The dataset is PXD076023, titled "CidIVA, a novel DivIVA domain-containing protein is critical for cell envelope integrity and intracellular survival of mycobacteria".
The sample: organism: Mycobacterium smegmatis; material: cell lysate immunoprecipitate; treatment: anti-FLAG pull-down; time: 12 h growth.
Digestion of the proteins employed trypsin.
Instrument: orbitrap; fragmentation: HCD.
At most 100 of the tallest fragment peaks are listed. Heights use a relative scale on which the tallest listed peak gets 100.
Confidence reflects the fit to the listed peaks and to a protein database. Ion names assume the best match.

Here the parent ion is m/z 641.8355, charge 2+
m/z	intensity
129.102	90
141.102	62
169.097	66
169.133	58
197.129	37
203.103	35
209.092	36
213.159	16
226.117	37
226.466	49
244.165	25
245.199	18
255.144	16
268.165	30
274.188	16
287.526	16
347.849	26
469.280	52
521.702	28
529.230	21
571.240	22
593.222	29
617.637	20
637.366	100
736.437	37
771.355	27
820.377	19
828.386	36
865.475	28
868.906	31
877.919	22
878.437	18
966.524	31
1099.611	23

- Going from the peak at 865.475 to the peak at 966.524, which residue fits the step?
  The interval measures 101.049 and matches threonine (T), residue mass 101.048.

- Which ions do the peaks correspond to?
  129.102 is y1-H2O, 244.165 is y2, 268.165 is internal VPA, 469.280 is y4, 529.230 is b5-H2O, 637.366 is y6, 736.437 is y7, 865.475 is y8, 966.524 is y9

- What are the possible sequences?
  STQTEVPAPQPK (99%)

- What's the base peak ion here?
  m/z 637.366 is identified as y6, representing the last 6 residues (PAPQPK), charge 1+.

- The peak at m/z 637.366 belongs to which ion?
  m/z 637.366 represents y6, namely the last 6 residues (PAPQPK), charge 1+.